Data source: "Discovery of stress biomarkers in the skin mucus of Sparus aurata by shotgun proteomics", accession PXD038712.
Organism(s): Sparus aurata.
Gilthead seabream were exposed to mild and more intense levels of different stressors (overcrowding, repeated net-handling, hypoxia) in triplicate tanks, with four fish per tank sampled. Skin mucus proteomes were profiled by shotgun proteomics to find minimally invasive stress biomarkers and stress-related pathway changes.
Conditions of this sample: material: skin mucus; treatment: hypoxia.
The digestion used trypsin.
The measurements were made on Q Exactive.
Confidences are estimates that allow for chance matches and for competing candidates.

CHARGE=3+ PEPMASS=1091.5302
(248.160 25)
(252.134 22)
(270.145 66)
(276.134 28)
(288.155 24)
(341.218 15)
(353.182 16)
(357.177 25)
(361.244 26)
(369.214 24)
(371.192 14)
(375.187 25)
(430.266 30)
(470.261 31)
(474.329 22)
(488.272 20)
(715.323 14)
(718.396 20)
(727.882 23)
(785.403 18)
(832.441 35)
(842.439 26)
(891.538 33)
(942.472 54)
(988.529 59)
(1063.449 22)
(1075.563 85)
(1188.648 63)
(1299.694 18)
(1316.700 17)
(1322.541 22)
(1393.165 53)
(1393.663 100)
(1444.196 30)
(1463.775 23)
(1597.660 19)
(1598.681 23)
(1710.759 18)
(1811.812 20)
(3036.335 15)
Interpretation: LSSVTPEDWTRYDC(cam)VFQLSGVNEDIITK
Match confidence: 90%
Formula: C144H222N36O49S
Error: -0.6 ppm
Share of listed intensity explained: 63%
Backbone bonds with an ion: 13 of 27
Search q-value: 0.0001
Explained peaks: 248.160 y2 | 361.244 y3 | 474.329 y4 | 718.396 y6 | 832.441 y7 | 988.529 y9 | 1075.563 y10 | 1188.648 y11 | 1316.700 y12 | 1463.775 y13 | 1393.165 y23 2+ | 288.155 b3 | 488.272 b5 | 1710.759 b14 | 270.145 b3-H2O | 369.214 b4-H2O | 470.261 b5-H2O | 276.134 internal FQ | 375.187 internal SSVT | 1393.663 y23 2+ isotope